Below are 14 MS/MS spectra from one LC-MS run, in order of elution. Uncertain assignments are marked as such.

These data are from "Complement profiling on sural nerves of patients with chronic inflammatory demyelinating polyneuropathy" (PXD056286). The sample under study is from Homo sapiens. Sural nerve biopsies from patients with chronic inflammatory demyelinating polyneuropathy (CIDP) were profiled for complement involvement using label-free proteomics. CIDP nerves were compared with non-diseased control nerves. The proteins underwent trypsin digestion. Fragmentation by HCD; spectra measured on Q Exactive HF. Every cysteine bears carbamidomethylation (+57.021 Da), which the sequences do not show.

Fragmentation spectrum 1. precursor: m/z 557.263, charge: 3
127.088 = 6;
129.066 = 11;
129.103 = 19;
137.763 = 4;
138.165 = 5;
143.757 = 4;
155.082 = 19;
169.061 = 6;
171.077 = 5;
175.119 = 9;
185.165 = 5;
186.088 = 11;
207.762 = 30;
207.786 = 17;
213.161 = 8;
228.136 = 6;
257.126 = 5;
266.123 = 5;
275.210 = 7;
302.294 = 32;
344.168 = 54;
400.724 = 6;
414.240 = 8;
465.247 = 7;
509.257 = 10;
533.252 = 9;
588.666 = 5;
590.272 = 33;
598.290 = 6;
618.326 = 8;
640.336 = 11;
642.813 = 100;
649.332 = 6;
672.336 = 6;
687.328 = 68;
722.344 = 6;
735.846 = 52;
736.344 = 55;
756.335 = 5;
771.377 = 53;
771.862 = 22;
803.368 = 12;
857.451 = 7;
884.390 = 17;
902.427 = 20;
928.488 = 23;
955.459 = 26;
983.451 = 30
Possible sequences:
#1 GAAGEP[+15.9949]GRDGVPGGP[+15.9949]GMR (about even, 60%)
#2 GAAGEP[+15.9949]GRDGVPGGPGM[+15.9949]R (less likely, 10%)
Explained peaks under the best match:
internal-PG-CO 127.088
b2 129.066
internal-PG 155.082
internal-P[+15.9949]G 171.077
y1 175.119
b4 257.126
y7(2+) 344.168
y5 533.252
y6 590.272
y13(2+) 642.813
y7 687.328
y15(2+) 735.846
y15(2+)+i 736.344
b10 884.390
a11 955.459
b11 983.451

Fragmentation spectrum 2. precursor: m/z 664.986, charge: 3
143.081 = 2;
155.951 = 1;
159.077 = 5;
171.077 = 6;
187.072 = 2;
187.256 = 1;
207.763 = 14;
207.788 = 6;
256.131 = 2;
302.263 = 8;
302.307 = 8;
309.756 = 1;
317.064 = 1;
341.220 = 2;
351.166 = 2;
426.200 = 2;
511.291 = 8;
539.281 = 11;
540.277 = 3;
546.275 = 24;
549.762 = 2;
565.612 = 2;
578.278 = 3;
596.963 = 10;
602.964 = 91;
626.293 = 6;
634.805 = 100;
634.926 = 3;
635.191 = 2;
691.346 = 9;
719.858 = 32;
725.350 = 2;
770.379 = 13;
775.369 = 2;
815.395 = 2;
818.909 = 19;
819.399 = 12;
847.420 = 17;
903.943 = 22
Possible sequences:
#1 GEP[+15.9949]GPTGLP[+15.9949]GPP[+15.9949]GERGGP[+15.9949]GSR (less likely, 35%)
Explained peaks:
internal-P[+15.9949]G-CO 143.081
a2 159.077
internal-P[+15.9949]G 171.077
b2 187.072
internal-GPT 256.131
internal-P[+15.9949]GPTG 426.200
internal-P[+15.9949]GPTGL 539.281
y12(2+) 578.278
y19(3+) 602.964
y13-NH3(2+) 626.293
y13(2+) 634.805
y14(2+) 691.346
y15(2+) 719.858
b8 725.350
y16(2+) 770.379
y17(2+) 818.909
y18(2+) 847.420
y19(2+) 903.943

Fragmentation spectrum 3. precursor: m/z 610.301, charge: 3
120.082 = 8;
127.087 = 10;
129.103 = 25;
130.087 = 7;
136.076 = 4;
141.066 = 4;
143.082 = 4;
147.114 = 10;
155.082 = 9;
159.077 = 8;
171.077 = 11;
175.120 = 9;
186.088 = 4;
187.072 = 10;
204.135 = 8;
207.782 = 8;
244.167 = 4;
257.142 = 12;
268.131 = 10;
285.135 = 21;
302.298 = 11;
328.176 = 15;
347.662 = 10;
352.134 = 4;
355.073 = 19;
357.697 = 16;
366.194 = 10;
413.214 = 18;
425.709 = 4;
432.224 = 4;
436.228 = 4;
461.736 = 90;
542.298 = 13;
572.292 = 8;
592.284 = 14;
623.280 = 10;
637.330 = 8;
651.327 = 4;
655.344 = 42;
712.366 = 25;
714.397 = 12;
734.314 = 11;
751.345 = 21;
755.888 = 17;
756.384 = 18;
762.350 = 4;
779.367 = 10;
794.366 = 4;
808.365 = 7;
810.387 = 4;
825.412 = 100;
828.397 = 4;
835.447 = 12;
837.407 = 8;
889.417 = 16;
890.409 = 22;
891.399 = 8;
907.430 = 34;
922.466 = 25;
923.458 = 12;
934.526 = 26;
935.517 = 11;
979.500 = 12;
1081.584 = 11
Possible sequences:
#1 VGPP[+15.9949]GPSGNAGPP[+15.9949]GP[+15.9949]P[+15.9949]GPAGK (less likely, 30%)
Explained peaks:
internal-GP-CO 127.087
a2 129.103
y1-NH3 130.087
internal-P[+15.9949]G-CO 143.082
y1 147.114
internal-GP 155.082
internal-P[+15.9949]G 171.077
internal-NA 186.088
y2 204.135
internal-GPP[+15.9949] 268.131
y7(2+) 328.176
y9(2+) 413.214
y10(2+) 461.736
y6 542.298
y7 655.344
y8 712.366
b9-NH3 762.350
b9 779.367
y9 825.412
y19-NH3(2+) 828.397
b11-H2O 889.417
b11-NH3 890.409
b11 907.430
y10 922.466

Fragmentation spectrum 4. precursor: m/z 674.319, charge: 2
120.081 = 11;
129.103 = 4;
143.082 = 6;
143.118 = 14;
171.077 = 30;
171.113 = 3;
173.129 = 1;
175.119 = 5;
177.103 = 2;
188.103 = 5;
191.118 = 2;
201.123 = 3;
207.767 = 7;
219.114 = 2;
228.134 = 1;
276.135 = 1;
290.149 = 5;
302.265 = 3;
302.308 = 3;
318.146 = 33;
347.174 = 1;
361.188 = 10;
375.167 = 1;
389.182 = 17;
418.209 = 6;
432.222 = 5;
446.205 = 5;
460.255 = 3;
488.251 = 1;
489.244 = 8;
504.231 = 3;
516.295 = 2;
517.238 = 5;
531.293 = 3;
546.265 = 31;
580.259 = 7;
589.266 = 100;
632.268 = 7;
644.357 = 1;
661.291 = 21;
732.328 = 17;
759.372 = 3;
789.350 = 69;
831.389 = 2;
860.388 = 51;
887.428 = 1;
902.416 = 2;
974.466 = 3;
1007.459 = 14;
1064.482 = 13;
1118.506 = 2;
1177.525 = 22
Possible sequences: not identified

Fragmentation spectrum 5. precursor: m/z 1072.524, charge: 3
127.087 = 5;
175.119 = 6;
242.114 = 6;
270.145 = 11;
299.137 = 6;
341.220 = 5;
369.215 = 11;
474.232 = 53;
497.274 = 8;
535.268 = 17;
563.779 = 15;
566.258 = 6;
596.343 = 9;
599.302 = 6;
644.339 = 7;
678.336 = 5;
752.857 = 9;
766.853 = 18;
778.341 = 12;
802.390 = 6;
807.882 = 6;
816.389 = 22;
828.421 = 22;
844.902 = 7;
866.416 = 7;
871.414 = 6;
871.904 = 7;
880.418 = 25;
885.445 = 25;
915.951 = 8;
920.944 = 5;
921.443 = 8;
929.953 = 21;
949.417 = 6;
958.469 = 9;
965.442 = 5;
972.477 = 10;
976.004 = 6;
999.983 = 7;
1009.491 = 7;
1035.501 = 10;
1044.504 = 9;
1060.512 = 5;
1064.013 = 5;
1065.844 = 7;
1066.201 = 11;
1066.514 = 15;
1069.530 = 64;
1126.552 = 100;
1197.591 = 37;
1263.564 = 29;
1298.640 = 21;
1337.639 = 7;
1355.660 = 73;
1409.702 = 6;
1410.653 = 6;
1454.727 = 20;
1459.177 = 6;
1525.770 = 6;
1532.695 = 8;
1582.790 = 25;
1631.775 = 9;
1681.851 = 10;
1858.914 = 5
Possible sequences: unknown

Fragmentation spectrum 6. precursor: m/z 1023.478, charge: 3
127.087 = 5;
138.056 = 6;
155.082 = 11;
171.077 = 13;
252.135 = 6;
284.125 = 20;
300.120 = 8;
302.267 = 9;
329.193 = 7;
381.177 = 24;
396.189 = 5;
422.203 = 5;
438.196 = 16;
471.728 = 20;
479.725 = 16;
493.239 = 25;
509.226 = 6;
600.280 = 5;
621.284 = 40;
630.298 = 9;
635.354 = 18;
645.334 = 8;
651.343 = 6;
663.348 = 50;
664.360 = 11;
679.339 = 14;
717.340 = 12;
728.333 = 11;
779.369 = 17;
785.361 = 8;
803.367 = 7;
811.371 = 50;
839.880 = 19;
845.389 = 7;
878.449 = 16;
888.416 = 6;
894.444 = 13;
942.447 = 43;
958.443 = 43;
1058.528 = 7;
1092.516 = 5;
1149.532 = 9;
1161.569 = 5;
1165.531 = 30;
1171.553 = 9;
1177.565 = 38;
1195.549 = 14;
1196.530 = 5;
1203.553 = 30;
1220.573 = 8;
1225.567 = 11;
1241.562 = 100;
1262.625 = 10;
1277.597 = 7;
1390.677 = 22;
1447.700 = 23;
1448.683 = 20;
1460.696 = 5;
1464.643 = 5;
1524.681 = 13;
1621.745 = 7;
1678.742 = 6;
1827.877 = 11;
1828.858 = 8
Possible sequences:
#1 GLP[+15.9949]GPPGAP[+15.9949]GPQGFQGPPGEPGEP[+15.9949]GASGPM[+15.9949]GPR (less likely, 20%)
#2 GLP[+15.9949]GPPGAP[+15.9949]GPQGFQGPPGEPGEP[+15.9949]GASGP[+15.9949]MGPR (less likely, 5%)
#3 GLPGPP[+15.9949]GAP[+15.9949]GPQGFQGPPGEPGEP[+15.9949]GASGP[+15.9949]MGPR (less likely, 5%)
#4 GLP[+15.9949]GPPGAP[+15.9949]GPQGFQGPPGEP[+15.9949]GEPGASGP[+15.9949]MGPR (less likely, 5%)
Explained peaks under the best match:
internal-GP-CO 127.087
internal-GP 155.082
internal-P[+15.9949]G 171.077
internal-GPP 252.135
internal-PGE 284.125
internal-GEP[+15.9949] 300.120
y3 329.193
internal-PPGE 381.177
internal-P[+15.9949]GPQ 396.189
internal-P[+15.9949]GPPG 422.203
y10(2+) 479.725
internal-P[+15.9949]GPPGA 493.239
internal-P[+15.9949]GPQGF 600.280
y13(2+) 621.284
y6 630.298
a8 635.354
b8-H2O 645.334
b8 663.348
y7 717.340
y17-CH4SO(2+) 779.369
y17(2+) 811.371
y18(2+) 839.880
y9 845.389
y10-CH4SO 894.444
y10 958.443
b12 1058.528
y25-CH4SO(2+) 1171.553
y13-CH4SO 1177.565
y25(2+) 1203.553
y13 1241.562
b14 1262.625
b15 1390.677
b16 1447.700
y16 1524.681
y17 1621.745
y18 1678.742
b20 1827.877

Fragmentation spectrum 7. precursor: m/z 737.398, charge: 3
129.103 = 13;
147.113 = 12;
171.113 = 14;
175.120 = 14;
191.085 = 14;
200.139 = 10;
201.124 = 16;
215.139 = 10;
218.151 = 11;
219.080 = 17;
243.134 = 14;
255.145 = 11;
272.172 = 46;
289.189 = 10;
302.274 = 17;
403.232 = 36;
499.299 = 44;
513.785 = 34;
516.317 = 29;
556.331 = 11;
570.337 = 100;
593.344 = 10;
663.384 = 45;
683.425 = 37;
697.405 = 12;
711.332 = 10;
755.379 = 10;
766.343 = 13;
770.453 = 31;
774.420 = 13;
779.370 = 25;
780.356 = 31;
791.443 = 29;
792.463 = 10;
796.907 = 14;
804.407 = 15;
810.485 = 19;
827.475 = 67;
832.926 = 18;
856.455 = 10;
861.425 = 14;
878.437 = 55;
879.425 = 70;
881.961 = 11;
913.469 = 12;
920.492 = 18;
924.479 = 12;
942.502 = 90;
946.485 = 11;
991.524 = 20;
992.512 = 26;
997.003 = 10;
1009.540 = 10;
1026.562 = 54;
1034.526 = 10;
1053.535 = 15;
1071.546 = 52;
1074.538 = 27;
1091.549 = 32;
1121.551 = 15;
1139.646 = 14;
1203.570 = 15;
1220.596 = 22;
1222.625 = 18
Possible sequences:
#1 LGLGNNKITDIEN[+0.9840]GSLANIPR (almost certain, 99%)
Cleavages seen: 14 of 20
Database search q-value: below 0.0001
Organism: Homo sapiens
Explained peaks:
b2 171.113
y1 175.120
internal-SL 201.124
internal-IT 215.139
internal-IE 243.134
y2-NH3 255.145
y2 272.172
y4 499.299
b10(2+) 513.785
y5 570.337
y6 683.425
b7 697.405
b15-H2O(2+) 755.379
y7 770.453
b8 810.485
y8 827.475
b17(2+) 856.455
b18(2+) 913.469
y9 942.502
b10-NH3 1009.540
b10 1026.562
y10-H2O 1053.535
y10 1071.546
b11 1139.646

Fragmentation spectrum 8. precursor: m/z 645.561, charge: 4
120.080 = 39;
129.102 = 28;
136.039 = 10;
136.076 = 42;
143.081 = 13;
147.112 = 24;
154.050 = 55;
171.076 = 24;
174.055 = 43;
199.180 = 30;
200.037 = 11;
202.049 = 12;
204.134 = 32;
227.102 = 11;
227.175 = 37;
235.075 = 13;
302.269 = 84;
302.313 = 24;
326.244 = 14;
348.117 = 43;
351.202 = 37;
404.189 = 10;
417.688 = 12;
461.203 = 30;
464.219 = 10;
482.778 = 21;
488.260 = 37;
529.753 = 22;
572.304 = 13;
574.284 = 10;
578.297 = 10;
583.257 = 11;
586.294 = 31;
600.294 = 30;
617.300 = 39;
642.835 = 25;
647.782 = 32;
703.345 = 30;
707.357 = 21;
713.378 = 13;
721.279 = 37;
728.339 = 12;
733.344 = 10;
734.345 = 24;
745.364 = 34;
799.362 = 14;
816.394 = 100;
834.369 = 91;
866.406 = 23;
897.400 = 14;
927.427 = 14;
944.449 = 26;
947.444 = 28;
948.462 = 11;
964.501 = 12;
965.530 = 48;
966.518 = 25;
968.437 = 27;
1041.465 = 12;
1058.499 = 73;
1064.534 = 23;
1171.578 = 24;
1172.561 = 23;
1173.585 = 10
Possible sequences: unknown

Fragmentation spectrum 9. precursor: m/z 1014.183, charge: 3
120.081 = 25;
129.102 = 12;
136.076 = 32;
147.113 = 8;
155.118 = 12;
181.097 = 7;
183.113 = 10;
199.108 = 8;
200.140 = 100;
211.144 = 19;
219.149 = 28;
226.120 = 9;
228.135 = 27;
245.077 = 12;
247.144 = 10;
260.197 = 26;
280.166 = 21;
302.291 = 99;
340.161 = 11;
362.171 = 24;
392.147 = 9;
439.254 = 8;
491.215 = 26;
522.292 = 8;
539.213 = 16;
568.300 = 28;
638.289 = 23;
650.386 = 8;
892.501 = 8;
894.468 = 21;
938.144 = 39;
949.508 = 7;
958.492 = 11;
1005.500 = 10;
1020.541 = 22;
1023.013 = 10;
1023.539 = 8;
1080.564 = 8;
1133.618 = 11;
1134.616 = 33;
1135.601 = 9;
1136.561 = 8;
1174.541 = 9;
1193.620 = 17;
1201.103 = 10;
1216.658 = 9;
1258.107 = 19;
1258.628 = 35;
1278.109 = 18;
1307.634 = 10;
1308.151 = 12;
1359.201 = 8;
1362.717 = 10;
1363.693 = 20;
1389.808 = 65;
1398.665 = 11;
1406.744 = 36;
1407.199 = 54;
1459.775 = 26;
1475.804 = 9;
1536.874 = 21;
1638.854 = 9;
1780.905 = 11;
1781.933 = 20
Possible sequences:
#1 NIPTVN[+0.9840]ENLENYYLEVNQLEKFDIK (highly likely, 90%)
Cleavages seen: 16 of 24
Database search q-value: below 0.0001
Organism: Homo sapiens
Explained peaks:
immonium F 120.081
y1-H2O 129.102
immonium Y 136.076
y1 147.113
a2 200.140
b2 228.135
y2 260.197
y4 522.292
y5 650.386
y7 892.501
y15(2+) 958.492
y16(2+) 1023.013
y9 1134.616
y18(2+) 1136.561
y19(2+) 1201.103
y10-NH3 1216.658
y20(2+) 1258.628
y21(2+) 1308.151
y11 1362.717
y23-NH3(2+) 1398.665
y23(2+) 1407.199
y12 1475.804
y13 1638.854

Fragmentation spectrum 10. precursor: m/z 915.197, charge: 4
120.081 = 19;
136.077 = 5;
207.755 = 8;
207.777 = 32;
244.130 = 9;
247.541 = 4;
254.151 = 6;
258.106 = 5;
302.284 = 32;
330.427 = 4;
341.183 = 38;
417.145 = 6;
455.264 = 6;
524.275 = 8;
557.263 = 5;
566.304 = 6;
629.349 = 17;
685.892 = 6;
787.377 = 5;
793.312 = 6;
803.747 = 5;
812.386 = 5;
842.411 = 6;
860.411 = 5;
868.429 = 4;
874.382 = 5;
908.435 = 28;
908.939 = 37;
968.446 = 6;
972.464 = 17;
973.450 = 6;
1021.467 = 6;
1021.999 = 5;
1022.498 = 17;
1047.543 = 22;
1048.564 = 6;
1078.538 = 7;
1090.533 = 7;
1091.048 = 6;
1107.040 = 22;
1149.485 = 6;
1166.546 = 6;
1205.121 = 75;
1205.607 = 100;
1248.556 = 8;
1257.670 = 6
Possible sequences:
#1 ECVGFEAVQEVPVGLVQPASATLYDYYNPERR isolated at M+1 (highly likely, 85%)
Cleavages seen: 8 of 31
Explained peaks:
immonium F 120.081
immonium Y 136.077
internal-PVG 254.151
b7 793.312
y21(3+) 803.747
b8-H2O 874.382
y15(2+) 908.435
y15(2+)+i 908.939
y16(2+) 972.464
y17(2+) 1021.999
y17(2+)+i 1022.498
y18(2+) 1078.538
y19(2+) 1107.040
b10 1149.485
y21(2+) 1205.121
b11 1248.556

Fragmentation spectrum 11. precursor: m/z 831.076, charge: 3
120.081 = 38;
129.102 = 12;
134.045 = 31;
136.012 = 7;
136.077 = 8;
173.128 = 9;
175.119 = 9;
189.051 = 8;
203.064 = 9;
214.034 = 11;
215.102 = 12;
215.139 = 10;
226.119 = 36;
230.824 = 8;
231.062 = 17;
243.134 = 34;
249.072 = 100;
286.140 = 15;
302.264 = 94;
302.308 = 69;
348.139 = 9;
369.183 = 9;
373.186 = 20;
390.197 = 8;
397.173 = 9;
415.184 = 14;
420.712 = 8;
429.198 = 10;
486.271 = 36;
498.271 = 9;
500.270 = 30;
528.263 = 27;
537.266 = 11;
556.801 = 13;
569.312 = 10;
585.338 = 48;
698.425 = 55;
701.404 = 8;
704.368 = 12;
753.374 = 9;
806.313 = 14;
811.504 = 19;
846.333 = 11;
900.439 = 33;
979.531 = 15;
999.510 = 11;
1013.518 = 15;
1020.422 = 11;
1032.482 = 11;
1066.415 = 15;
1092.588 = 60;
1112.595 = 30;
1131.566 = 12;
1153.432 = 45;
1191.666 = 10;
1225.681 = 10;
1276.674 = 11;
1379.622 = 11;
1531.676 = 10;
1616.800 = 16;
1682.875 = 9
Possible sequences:
#1 IEEGVPQFLVLISSGKSDDEVDD (almost certain, 99%)
Cleavages seen: 13 of 22
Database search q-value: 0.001
Organism: Homo sapiens
Explained peaks:
immonium F 120.081
y1 134.045
a2 215.139
y2-H2O 231.062
b2 243.134
y2 249.072
internal-EGV 286.140
y3 348.139
internal-PQF 373.186
internal-EEGV 415.184
b4 429.198
internal-PQFL 486.271
a5 500.270
b5 528.263
internal-PQFLV 585.338
internal-PQFLVL 698.425
b7 753.374
b8 900.439
b19-NH3(2+) 999.510
b9 1013.518
y10 1066.415
b10 1112.595
y11 1153.432
b11 1225.681
y13 1379.622

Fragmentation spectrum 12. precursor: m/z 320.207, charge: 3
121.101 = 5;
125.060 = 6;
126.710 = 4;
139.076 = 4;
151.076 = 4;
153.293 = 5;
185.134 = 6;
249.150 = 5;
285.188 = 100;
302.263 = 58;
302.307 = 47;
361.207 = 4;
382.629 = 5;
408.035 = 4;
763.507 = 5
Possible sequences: not identified

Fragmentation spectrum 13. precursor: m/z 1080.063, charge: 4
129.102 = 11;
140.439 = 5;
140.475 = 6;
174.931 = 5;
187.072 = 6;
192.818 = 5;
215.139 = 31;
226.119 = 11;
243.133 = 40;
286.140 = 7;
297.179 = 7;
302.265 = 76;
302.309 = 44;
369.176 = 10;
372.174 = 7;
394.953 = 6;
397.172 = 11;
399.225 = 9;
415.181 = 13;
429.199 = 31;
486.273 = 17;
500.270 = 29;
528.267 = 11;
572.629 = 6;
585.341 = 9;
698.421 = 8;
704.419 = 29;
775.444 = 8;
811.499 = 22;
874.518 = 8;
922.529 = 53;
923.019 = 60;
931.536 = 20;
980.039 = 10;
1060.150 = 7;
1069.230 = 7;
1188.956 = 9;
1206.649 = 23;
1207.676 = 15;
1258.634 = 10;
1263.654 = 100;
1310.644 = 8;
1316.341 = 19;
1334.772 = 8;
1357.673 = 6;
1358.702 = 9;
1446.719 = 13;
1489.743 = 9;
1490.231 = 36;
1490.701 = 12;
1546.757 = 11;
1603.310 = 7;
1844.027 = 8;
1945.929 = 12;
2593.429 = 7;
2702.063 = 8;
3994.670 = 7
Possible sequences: no confident match

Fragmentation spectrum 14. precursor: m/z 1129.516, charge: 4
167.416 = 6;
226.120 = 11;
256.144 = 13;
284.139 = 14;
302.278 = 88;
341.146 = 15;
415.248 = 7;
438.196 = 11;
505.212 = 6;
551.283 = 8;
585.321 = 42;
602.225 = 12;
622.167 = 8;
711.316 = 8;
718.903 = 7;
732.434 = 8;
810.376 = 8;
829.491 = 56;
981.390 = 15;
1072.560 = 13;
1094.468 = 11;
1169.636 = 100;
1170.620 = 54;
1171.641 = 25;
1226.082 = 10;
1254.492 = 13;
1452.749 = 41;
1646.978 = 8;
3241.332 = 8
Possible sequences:
#1 FIDDM[+15.9949]EDVLCPDPQIVCPDLPCQ[+0.9840]TDAPWPGGEPPVTFLR isolated at M+1 (about even, 40%)
#2 FIDDM[+15.9949]EDVLCPDPQIVCPDLPCQTDAPWPGGEPPVTFLR isolated at M+2 (less likely, 10%)
#3 FIDDM[+15.9949]EDVLCPDPQ[+0.9840]IVCPDLPCQTDAPWPGGEPPVTFLR isolated at M+1 (less likely, 5%)
Explained peaks under the best match:
internal-PQ 226.120
internal-PW-CO 256.144
internal-PW 284.139
internal-DPQ 341.146
y7(2+) 415.248
internal-PDPQ 438.196
internal-PDPQI 551.283
y11(2+) 585.321
y6 732.434
y7 829.491
b8 981.390
y10 1072.560
b9 1094.468
y11 1169.636
y22(2+) 1226.082
b10 1254.492
y13 1452.749